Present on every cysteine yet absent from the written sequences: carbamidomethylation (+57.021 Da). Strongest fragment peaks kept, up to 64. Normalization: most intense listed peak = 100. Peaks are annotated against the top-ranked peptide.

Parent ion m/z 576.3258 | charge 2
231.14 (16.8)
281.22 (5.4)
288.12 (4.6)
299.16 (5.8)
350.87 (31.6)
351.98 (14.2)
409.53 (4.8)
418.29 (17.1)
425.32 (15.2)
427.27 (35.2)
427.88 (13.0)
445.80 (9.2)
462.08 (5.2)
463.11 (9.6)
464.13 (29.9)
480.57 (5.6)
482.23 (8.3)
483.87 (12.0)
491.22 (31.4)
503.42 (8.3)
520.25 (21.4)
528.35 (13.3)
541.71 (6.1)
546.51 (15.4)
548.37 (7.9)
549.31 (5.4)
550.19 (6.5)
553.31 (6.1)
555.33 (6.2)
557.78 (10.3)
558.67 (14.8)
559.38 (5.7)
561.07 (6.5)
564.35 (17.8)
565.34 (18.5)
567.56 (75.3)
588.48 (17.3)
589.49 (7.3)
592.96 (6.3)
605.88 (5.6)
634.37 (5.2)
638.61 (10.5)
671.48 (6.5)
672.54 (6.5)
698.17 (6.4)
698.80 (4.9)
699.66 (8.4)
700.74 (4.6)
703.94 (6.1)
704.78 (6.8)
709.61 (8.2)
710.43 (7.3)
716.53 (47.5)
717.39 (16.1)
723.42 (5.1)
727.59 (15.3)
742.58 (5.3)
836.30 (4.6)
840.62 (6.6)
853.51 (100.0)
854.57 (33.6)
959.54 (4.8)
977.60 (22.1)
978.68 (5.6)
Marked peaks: b3-H2O at 281.22, b3 at 299.16, b4-H2O at 418.29, y3 at 425.32, y6^2 at 427.27, y7^2 at 491.22, b5 at 564.35, precursor-H2O^2 at 567.56, y4 at 588.48, y4 iso1 at 589.49, y5 at 716.53, y5 iso1 at 717.39, b6 at 727.59, b7 at 840.62, y6 at 853.51, y6 iso1 at 854.57, b8-H2O at 959.54, b8 at 977.60, b8 iso1 at 978.68
First choice: LGKHQYLHR (confidence 99%)
PTMs: none
Elemental formula: C52H82N18O12
Mass error: +0.9 ppm
Backbone bonds with an ion: 7 of 8
Residues whose order the peaks leave open: L1-G2

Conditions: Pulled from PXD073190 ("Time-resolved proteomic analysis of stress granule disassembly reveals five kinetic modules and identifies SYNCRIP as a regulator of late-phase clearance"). Taxon: Homo sapiens. Digestion: trypsin. Run on LTQ Orbitrap, fragmented with CID. Fragment tolerance: 0.5 m/z.